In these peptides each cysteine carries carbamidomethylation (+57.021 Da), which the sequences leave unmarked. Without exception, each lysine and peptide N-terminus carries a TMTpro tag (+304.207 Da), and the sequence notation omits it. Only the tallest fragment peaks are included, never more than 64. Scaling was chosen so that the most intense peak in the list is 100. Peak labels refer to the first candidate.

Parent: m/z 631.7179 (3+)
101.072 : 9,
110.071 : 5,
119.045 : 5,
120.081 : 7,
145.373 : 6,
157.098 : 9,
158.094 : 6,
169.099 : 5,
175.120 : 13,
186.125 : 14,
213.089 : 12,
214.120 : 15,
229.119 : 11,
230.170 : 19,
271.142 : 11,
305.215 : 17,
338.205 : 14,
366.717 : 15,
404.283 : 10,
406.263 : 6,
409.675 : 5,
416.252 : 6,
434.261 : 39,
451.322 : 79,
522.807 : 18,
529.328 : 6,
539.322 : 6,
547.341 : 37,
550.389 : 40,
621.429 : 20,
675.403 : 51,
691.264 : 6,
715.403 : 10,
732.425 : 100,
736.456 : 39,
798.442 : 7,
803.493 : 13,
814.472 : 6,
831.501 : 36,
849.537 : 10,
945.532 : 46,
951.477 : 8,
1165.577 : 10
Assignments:
101.072  Q immonium
157.098  int(GV)
186.125  int(VN-CO)
214.120  int(VN)
229.119  int(ID)
271.142  int(GVN)
305.215  cleaved tag
406.263  a1
434.261  b1
451.322  y1
529.328  b2-H2O
547.341  b2
550.389  y2
621.429  y3
675.403  b3
715.403  b4-NH3
732.425  b4
736.456  y4
803.493  a5
814.472  b5-NH3
831.501  b5
849.537  y5
945.532  b6
Best hit: ELQGVNVIDAVK
Reliability: secure
Calculated mass: 1892.1228 Da
Matched intensity: 77%
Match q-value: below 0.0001
Source protein: Leucine-rich repeat transmembrane neuronal protein 3 (Lrrtm3, Q8BZ81)
Residues whose order the peaks leave open: none

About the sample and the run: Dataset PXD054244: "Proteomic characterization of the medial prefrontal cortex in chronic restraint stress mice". Sampled organism(s): Mus musculus. Sample details: material: medial prefrontal cortex. The enzyme used for digestion was trypsin. These spectra were measured on Orbitrap Fusion Lumos.